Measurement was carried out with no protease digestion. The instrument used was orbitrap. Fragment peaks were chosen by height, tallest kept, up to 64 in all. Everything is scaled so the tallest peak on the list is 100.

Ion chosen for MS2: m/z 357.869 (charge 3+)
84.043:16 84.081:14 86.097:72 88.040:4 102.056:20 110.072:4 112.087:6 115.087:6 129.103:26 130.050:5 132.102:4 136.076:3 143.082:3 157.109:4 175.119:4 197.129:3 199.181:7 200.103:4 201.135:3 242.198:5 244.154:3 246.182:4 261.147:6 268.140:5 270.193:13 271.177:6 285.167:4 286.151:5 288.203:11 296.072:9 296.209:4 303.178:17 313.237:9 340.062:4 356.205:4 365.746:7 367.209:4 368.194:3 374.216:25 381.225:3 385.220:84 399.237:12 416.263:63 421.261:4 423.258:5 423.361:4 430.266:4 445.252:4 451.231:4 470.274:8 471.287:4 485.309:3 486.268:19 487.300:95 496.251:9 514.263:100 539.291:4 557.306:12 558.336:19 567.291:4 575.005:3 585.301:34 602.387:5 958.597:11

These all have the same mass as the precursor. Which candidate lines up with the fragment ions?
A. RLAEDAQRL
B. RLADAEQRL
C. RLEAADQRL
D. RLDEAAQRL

Candidate D.

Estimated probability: 99%
Peak labels:
86.097,immonium L/I
88.040,immonium D
102.056,immonium E
112.087,immonium R-NH3
115.087,internal-AA-CO
132.102,y1
143.082,internal-AA
200.103,internal-AQ
242.198,a2
244.154,y4 2+
268.140,y7 3+
270.193,b2
271.177,y2-NH3
285.167,internal-QR
288.203,y2
356.205,internal-AQR
367.209,b3-H2O
368.194,b3-NH3
385.220,b3
399.237,y3-NH3
416.263,y3
470.274,y4-NH3
486.268,a4
487.300,y4
496.251,b4-H2O
514.263,b4
557.306,a5
558.336,y5
567.291,b5-H2O
585.301,b5